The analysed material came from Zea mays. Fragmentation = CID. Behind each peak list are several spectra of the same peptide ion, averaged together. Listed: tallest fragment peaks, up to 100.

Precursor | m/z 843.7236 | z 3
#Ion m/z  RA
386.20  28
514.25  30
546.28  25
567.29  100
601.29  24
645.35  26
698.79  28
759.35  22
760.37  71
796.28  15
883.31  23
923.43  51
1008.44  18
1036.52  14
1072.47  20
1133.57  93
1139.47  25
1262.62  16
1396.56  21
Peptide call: GTNIQSSAC(+57.02)GYQEPLYDVEELR - very strong
Intensity explained: 90%
Residues whose order the peaks leave open: G1-I4, S7-A8, C9-Y11, E19-R22
Fragment assignments:
- b4, 386.20
- b5, 514.25
- y4, 546.28
- y9^2, 567.29
- b6, 601.29
- y5, 645.35
- b8, 759.35
- y6, 760.37
- y7, 923.43
- y17^2, 1008.44
- y8, 1036.52
- y18^2, 1072.47
- y9, 1133.57
- b11, 1139.47
- y10, 1262.62
- b13, 1396.56